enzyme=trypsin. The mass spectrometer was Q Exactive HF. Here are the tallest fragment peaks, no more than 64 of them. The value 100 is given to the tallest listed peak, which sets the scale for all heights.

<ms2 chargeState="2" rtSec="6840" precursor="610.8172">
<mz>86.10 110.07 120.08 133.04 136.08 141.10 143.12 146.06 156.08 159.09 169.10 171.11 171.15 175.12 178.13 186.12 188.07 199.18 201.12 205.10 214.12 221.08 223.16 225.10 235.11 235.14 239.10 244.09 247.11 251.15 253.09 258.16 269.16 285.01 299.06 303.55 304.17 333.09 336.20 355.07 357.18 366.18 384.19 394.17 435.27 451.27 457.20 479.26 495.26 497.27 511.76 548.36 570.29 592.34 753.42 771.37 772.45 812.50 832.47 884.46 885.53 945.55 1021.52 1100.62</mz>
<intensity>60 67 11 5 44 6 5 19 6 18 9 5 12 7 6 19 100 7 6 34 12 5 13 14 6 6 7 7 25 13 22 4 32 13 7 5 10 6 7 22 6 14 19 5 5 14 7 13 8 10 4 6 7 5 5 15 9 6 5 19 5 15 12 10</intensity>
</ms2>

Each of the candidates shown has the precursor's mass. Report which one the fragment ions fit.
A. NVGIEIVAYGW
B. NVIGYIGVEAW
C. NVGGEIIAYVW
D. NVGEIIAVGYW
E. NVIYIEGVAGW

Candidate C: NVGGEIIAYVW.

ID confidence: 0.99
What each peak is: 86.10 is imm(L/I), 136.08 is imm(Y), 159.09 is imm(W), 186.12 is a2, 205.10 is y1, 214.12 is b2, 244.09 is GGE internal, 304.17 is y2, 357.18 is GGEI internal, 457.20 is b5, 570.29 is b6